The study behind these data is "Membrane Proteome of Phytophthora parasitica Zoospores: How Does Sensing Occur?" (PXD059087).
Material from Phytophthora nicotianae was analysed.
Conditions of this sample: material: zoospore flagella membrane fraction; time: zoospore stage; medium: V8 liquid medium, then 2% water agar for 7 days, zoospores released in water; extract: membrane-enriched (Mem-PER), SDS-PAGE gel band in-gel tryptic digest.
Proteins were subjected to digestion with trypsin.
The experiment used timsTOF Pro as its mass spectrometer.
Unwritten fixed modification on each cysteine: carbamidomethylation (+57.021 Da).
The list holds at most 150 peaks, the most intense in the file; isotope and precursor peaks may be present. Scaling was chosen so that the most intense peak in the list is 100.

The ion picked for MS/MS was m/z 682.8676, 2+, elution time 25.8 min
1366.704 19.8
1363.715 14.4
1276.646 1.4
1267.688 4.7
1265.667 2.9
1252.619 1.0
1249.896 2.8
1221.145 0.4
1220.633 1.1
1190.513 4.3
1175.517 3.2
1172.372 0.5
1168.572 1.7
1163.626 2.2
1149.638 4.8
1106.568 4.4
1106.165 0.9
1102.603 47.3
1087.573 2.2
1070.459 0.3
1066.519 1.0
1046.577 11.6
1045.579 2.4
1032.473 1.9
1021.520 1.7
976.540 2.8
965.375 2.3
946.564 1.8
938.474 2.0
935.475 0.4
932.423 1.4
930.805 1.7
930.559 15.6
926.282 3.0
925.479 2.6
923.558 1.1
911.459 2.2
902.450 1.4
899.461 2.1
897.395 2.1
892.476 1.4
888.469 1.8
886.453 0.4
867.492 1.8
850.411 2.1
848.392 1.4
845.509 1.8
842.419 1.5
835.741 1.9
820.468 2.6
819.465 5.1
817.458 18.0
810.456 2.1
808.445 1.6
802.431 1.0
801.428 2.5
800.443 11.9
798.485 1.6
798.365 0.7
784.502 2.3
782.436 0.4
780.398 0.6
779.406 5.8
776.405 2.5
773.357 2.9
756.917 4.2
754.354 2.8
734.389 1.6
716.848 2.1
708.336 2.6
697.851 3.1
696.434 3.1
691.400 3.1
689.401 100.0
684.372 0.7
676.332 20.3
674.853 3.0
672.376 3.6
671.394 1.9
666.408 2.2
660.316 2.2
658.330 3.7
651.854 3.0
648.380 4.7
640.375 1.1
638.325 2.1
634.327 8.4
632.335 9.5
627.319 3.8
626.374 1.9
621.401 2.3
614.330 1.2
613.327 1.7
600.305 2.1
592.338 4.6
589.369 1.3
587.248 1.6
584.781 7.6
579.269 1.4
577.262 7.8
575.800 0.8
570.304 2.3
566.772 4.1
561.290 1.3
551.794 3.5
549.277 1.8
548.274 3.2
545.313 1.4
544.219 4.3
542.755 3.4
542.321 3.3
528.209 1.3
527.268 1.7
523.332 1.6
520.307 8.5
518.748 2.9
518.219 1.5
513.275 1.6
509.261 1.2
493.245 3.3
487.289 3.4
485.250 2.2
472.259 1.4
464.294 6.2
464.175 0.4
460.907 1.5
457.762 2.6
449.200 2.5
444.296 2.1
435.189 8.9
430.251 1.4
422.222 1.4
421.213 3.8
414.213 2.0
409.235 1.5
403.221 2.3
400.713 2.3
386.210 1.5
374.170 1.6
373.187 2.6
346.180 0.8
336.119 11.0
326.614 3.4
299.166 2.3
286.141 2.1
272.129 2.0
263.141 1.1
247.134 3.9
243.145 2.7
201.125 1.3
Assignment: VYGDLQPQFVAK
Match confidence: 99%
Formula: C64H97N15O18; Monoisotopic mass: 1363.7136 Da; Bond coverage: 8 of 11; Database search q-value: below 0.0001
Peak annotations: 689.40 [y6], 1102.60 [y10], 676.33 [b6], 817.46 [y7], 930.56 [y8], 800.44 [y7-NH3], 336.12 [YGD internal], 435.19 [b4], 464.29 [y4], 592.34 [y5], 658.33 [b6-H2O], 672.38 [y6-NH3], 551.79 [y10++], 548.27 [b5], 1265.67 [y11], 373.19 [PQF internal], 1045.58 [y9], 400.71 [y7-NH3++], 286.14 [GDL internal], 549.28 [b5 isotope], 409.24 [y7++], 472.26 [PQFV internal], 201.13 [y2-NH3], 263.14 [b2]